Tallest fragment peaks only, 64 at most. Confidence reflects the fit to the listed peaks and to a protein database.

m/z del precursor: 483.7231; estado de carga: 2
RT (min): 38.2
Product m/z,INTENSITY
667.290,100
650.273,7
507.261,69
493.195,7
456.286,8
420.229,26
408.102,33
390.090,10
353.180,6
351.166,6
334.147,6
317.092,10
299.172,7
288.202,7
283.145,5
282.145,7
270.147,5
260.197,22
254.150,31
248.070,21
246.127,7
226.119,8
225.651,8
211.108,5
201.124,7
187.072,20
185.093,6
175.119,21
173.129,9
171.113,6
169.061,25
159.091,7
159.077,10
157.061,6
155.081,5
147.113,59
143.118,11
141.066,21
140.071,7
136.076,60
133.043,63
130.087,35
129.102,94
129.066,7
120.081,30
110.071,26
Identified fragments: 129.10 is y1-H2O | 130.09 is y1-NH3 | 133.04 is imm. C(cam) | 143.12 is internal GI-CO | 147.11 is y1 | 159.08 is a2 | 169.06 is b2-H2O | 171.11 is internal GI | 187.07 is b2 | 248.07 is internal C(+57.02)S | 260.20 is y2 | 282.15 is b3-H2O | 334.15 is y5++ | 390.09 is internal C(+57.02)SC(+57.02)-H2O | 408.10 is internal C(+57.02)SC(+57.02) | 420.23 is y3 | 507.26 is y4 | 667.29 is y5
Putative IDs:
  EGIC(+57.02)SC(+57.02)LK, confident, 99%
Theoretical neutral mass: 965.4310 Da
Bonds covered: 6 of 7
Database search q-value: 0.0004
Protein: Non-specific lipid-transfer protein (LOC101254216, A0A3Q7HQ49)
Species: Solanum lycopersicum

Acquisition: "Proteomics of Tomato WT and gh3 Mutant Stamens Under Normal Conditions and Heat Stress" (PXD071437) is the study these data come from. Taxon: Solanum lycopersicum. The sample: strain: Micro-Tom; material: stamens from 10 mm floral buds. Digestion protease: trypsin. Run on Q Exactive.